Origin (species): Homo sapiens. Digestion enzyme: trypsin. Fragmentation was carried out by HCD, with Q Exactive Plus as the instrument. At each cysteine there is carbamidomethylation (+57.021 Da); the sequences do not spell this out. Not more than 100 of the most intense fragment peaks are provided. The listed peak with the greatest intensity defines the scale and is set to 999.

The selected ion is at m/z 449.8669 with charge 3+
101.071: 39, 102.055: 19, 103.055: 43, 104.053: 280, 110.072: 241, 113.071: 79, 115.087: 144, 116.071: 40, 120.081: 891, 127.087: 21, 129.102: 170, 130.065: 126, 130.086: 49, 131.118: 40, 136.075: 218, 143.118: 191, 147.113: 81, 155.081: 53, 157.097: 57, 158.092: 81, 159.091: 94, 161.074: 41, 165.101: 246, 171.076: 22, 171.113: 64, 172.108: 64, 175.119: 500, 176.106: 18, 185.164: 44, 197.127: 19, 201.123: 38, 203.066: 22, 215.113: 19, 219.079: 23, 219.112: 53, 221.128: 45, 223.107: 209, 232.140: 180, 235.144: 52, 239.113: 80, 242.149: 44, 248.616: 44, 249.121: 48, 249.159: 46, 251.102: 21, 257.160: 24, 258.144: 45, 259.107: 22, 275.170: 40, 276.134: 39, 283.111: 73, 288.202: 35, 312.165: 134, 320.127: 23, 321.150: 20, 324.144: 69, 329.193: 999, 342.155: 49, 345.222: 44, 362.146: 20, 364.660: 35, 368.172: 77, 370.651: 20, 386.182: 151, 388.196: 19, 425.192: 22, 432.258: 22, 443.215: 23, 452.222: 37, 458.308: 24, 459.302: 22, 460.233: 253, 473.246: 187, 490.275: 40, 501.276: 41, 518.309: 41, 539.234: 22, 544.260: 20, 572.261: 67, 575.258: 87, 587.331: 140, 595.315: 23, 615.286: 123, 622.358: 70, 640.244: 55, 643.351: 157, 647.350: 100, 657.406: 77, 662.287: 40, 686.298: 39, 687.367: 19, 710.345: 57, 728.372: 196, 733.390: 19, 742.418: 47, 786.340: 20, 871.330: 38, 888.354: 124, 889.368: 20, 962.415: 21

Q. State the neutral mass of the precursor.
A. 1346.579 Da = 3 × (m/z − 1.00728).

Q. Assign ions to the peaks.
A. y1 +R 175.119, y2 +G 232.140, y3 +P 329.193, y3^2+ 165.101, y4 +M 460.233, y5 +D 575.258, y6 +S 662.287, y8 +WN 962.415, b2 +FT 249.121, b3 +H 386.182, b4 +W 572.261, b5 +N 686.298, b7 +SD 888.354, y1-17 158.092, y2-17 215.113, y3-17 312.165, b3-18 368.172, b7-17 871.330, a2 221.128, int PG-28 127.087, int PG 155.081, int SD 203.066, int TH 239.113, int HW 324.144, int THW 425.192, int THWN 539.234, M immonium 104.053, H immonium 110.072, F immonium 120.081, W immonium 159.091

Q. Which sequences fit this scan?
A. FTHWNSDMPGR
Est. probability: 99%

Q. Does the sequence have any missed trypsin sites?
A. It has none.

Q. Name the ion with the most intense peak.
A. m/z 329.193, ion y3, the last 3 residues (PGR), charge 1+.

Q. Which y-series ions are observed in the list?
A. y1, y2, y3, y4, y5, y6 and y8.